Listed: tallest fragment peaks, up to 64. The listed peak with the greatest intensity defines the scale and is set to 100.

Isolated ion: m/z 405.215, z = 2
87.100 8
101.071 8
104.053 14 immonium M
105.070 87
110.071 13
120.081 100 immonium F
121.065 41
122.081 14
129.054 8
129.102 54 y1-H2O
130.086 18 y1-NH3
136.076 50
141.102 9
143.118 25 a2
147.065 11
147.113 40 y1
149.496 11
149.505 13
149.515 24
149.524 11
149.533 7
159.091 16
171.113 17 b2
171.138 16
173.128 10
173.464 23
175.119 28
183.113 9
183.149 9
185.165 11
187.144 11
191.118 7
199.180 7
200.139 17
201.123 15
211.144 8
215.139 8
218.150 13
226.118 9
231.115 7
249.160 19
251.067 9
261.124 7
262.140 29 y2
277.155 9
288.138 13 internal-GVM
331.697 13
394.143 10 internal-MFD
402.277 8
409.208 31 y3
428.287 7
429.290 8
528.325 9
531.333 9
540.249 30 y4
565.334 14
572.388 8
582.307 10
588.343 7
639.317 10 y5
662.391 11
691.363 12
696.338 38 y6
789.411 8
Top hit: LGVMFDK [almost certain, 99%]
Modifications: none | Elemental formula: C37H60N8O10S | Calculated mass: 808.4153 Da | Backbone bonds with an ion: 6 of 6 | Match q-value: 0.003 | Termini: one end was not made by the enzyme | Order not fixed by the main ion series: none

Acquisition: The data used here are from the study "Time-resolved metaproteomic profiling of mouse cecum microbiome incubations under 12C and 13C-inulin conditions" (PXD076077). Cecal microbial cells incubated anaerobically at 37 °C in 10-fold diluted Gifu medium with 4 g/l inulin or U-13C-inulin; proteins trypsin-digested; label-free DDA LC-MS/MS on Orbitrap Fusion. enzyme=trypsin. MS/MS on Orbitrap Fusion, fragmentation by HCD.